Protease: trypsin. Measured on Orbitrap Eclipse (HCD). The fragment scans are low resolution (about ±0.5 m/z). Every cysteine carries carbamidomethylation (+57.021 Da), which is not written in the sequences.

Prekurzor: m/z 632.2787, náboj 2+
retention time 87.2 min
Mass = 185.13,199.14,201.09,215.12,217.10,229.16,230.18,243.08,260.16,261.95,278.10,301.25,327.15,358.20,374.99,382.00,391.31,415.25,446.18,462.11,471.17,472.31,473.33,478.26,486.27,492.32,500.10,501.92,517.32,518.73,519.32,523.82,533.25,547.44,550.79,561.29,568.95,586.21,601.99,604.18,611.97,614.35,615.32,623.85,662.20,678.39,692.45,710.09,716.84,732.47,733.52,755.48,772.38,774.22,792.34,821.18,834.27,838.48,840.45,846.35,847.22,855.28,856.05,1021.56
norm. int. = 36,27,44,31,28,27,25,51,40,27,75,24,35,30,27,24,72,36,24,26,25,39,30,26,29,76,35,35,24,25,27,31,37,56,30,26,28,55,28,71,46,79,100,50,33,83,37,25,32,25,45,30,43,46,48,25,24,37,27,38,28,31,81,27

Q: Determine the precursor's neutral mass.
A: 1262.543 Da; that is (m/z − 1.00728) times 2.

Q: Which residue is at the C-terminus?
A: K, that is, lysine.

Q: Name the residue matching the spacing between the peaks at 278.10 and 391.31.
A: The peaks are 113.21 apart, matching leucine or isoleucine (L/I) with residue mass 113.08.

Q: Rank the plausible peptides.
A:
1. [Gln->pyro-Glu]-QMDNNWTLMK, 99%

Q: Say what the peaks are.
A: 215.12 is a2, 243.08 is b2, 260.16 is y2-H2O, 278.10 is y2, 358.20 is b3, 391.31 is y3, 472.31 is b4, 492.32 is y4, 586.21 is b5, 678.39 is y5, 772.38 is b6, 792.34 is y6, 1021.56 is y8

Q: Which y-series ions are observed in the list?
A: y2, y3, y4, y5, y6 and y8.

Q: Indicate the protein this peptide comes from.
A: Xaa-Pro aminopeptidase 1 (Xpnpep1, Q6P1B1), residues 85 to 94.